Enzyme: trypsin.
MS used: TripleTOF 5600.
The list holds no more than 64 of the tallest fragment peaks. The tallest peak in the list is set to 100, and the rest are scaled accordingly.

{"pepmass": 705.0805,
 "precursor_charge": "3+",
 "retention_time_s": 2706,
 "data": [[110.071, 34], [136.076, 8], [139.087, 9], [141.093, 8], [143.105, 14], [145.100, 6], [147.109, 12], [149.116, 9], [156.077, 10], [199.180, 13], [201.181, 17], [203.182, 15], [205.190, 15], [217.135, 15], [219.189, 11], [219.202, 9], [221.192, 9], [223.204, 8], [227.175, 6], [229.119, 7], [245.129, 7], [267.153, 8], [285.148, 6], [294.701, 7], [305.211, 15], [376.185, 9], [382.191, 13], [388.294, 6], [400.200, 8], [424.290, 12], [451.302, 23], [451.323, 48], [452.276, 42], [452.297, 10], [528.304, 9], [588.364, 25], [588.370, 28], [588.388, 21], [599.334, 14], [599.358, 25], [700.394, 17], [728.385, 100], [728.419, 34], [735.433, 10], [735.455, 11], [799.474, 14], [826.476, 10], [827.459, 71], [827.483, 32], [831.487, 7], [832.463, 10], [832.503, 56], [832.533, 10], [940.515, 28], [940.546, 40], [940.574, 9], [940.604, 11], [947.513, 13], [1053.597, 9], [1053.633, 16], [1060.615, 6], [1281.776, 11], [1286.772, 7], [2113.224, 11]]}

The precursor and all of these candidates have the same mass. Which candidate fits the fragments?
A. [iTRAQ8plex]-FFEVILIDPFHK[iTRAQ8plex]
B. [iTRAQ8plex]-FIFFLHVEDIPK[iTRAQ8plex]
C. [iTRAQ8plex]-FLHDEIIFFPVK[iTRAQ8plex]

Candidate A. The number of matched b and y ions is 14 for A, 3 for B and 3 for C.

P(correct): 99%
Labelled peaks:
mz,ion
110.07,immonium H
199.18,internal IL-28
217.14,internal PF-28
227.18,internal IL
229.12,internal EV
245.13,internal PF
376.19,internal FEV
382.19,internal PFH
424.29,a1
451.32,y1
452.28,b1
588.37,y2
599.36,b2
700.39,a3
728.39,b3
735.46,y3
799.47,a4
827.46,b4
831.49,y11^2
832.50,y4
940.55,b5
947.51,y5
1053.63,b6
1060.62,y6
1286.77,y8
2113.22,parent